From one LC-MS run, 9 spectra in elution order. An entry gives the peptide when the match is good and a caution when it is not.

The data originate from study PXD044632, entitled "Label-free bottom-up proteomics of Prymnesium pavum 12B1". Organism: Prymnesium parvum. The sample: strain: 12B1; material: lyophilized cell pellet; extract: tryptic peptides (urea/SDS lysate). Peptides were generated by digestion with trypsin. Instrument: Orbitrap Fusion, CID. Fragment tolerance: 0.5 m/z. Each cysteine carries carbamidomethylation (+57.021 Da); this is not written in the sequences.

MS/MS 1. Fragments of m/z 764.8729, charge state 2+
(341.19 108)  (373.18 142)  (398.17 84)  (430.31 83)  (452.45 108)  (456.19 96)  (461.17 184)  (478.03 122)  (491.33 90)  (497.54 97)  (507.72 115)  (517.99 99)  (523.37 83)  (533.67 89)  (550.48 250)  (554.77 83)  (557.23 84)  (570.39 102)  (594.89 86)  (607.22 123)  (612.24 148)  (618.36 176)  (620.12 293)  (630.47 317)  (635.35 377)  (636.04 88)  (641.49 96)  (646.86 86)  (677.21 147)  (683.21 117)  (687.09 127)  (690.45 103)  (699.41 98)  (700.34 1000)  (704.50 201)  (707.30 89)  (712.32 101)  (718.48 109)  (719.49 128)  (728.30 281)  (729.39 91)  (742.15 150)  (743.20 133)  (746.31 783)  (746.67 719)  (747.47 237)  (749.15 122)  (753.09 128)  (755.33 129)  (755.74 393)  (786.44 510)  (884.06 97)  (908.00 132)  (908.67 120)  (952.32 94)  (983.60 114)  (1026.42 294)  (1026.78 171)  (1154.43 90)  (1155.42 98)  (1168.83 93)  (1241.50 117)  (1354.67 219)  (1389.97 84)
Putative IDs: no peptide assigned

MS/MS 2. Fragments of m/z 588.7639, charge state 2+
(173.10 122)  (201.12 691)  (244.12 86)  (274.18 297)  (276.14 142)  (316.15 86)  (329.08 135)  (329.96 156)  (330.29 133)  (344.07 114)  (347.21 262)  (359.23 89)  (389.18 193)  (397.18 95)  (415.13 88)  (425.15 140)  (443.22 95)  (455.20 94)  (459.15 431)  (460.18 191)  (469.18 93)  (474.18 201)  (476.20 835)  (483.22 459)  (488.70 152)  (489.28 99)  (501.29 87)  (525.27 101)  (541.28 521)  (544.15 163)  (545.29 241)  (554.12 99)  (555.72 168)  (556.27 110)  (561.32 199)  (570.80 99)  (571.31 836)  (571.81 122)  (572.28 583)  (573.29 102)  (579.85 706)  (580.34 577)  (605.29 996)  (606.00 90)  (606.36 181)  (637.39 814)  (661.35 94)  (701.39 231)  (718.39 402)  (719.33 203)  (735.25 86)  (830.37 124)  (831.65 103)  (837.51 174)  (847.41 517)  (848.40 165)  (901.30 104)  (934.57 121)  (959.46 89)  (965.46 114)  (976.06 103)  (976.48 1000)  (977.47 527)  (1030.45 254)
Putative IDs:
1. AEEEIEEAEK | 98%
Assignments:
a2+: 173.10
b2+: 201.12
y2+: 276.14
y3+: 347.21
b4+: 459.15
y4+: 476.20
y8++: 488.70
prec-H2O++: 579.85
y5+: 605.29
b6+ or y6-NH3+: 701.39
y6+: 718.39
y6+ iso1: 719.33
b7+: 830.37
y7+: 847.41
y7+ iso1: 848.40
b8+: 901.30
y8-NH3+: 959.46
y8+: 976.48
y8+ iso1: 977.47
b9+: 1030.45

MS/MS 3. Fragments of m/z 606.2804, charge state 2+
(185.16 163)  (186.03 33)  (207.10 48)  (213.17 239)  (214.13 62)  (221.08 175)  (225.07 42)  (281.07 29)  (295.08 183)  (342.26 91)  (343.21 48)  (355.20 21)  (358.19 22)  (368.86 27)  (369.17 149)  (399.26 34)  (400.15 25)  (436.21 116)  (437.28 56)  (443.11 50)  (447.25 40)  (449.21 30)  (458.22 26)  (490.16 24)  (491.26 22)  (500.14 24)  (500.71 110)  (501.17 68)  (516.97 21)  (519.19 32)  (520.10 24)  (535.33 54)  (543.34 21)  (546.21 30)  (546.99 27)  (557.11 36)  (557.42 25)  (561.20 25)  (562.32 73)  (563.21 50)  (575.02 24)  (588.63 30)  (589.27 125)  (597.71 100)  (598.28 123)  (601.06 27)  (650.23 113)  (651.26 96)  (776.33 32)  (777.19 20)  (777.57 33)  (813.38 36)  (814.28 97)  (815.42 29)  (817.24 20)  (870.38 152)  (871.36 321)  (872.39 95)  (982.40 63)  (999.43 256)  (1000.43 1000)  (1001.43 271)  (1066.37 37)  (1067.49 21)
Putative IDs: unknown

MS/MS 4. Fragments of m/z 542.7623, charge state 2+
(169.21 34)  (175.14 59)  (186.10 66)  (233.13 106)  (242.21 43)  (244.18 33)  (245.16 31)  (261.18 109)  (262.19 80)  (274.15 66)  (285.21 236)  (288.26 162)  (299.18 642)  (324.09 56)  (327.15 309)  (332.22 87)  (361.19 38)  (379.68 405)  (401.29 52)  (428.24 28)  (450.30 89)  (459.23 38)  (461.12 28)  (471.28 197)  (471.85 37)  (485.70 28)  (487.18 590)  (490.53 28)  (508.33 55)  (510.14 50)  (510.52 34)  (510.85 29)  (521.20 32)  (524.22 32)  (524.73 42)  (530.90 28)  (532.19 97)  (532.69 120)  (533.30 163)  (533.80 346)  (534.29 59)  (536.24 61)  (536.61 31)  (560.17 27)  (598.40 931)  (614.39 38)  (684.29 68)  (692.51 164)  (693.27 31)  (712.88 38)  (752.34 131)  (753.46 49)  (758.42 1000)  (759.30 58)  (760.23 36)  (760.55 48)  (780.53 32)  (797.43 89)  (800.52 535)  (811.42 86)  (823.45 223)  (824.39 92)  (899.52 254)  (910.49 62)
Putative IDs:
1. YYCPNVLR | 75%
2. something unlisted | 25%
Assignments:
y1+: 175.14
y2+: 288.26
a2+: 299.18
b2+: 327.15
y6++: 379.68
a3+: 459.23
b3+: 487.18
prec-H2O++: 533.80
y5+: 598.40
y6+: 758.42
y6+ iso1: 759.30
b6+: 797.43
b7+: 910.49

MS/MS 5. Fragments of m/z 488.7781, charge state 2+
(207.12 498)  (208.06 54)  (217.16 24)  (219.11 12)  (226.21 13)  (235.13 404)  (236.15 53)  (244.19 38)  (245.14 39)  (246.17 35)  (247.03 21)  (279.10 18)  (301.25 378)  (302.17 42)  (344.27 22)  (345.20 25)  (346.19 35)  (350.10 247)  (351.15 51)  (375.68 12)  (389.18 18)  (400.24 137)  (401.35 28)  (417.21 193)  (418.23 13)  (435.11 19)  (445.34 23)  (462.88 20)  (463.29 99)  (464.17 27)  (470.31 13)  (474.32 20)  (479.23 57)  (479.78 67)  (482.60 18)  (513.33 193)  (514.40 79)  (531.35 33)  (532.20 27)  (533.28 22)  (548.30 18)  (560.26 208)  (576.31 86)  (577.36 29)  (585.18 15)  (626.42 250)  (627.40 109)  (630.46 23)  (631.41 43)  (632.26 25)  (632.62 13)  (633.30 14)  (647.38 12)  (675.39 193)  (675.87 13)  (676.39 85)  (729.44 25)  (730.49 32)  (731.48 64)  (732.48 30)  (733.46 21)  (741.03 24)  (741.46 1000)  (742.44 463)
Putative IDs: none found

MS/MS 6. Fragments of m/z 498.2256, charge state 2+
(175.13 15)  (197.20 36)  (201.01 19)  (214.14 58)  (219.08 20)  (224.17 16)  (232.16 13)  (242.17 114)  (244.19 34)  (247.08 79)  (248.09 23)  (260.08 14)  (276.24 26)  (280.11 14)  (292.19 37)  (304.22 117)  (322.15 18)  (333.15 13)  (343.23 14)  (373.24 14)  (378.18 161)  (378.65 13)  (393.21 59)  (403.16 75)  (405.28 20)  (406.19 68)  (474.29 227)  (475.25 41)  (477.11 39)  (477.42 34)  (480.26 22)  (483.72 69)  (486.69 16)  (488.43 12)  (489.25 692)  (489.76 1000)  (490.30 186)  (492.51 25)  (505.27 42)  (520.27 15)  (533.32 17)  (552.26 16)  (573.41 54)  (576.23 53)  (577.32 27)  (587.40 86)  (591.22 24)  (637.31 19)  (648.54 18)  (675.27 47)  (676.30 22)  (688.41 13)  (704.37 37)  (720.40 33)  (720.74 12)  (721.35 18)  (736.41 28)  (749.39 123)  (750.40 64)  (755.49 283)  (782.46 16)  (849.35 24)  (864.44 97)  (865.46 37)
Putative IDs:
1. MDTDSWLK | 85%
2. something unlisted | 15%
Assignments:
a2+: 219.08
y2-H2O+: 242.17
b2+: 247.08
prec-H2O++: 489.25
b6+: 736.41
y6+: 749.39
y6+ iso1: 750.40
b7+: 849.35
y7+: 864.44
y7+ iso1: 865.46

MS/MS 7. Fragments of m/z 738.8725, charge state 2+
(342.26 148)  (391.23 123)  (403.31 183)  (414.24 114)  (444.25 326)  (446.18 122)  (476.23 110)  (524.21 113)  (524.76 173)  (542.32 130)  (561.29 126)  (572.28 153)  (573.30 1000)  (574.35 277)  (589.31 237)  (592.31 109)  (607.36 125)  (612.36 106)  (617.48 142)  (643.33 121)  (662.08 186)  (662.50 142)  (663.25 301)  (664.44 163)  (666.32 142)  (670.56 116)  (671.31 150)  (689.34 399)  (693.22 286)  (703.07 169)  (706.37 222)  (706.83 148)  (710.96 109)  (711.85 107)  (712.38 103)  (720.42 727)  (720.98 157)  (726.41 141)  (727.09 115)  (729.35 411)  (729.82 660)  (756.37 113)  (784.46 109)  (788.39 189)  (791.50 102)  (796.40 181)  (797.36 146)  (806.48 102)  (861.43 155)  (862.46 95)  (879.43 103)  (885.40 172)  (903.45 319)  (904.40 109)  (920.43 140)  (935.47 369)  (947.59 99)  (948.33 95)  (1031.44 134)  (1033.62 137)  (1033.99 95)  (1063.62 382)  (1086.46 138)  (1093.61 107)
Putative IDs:
1. DAGGIQFVDGATGLR | 98%
Assignments:
b5+: 414.24
y4+: 446.18
b6-H2O+: 524.21
b6+: 542.32
y6+: 574.35
y12++: 617.48
b7-H2O+ or y7-H2O+: 671.31
y7+: 689.34
prec-H2O++: 729.82
y8+ or b8+: 788.39
b9-H2O+: 885.40
b9+: 903.45
b9+ iso1: 904.40
y9+: 935.47
b11+: 1031.44
y10+: 1063.62

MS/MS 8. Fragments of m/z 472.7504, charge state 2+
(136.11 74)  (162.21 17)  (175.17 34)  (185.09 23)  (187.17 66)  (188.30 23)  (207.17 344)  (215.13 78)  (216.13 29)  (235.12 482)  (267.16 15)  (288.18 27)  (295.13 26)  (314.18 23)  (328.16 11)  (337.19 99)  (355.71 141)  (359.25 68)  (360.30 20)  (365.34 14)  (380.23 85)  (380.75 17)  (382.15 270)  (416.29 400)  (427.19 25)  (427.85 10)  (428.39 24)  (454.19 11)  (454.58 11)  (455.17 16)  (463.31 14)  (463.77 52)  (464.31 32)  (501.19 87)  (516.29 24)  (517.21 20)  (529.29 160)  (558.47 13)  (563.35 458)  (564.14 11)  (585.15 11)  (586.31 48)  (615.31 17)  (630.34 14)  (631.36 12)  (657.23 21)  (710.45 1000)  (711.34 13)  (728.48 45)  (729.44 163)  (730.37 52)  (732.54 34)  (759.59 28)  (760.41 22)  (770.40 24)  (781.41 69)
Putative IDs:
1. [Acetyl]-AACALQLR | 40%
2. something unlisted | 60%
Assignments:
y1+: 175.17
b2+: 185.09
y2+: 288.18
y3+: 416.29
prec-H2O++: 463.77
a5+: 501.19
b5+ or y4+: 529.29
b6+: 657.23
b7+: 770.40

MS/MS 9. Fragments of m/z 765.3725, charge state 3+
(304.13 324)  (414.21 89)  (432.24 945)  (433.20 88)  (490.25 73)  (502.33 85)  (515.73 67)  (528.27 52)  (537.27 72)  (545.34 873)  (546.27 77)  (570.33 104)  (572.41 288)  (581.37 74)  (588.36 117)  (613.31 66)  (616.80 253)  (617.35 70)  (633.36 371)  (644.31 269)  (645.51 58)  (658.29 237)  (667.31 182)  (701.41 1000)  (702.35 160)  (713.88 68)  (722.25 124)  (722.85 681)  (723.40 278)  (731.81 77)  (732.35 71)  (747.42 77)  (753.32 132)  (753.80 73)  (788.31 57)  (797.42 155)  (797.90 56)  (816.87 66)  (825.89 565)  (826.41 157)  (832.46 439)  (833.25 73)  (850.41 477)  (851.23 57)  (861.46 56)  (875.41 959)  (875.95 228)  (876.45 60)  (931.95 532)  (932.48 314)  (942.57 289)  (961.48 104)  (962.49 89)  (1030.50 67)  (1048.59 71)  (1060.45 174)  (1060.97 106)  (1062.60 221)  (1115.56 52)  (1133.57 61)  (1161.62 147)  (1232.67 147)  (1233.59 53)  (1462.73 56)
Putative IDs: no peptide assigned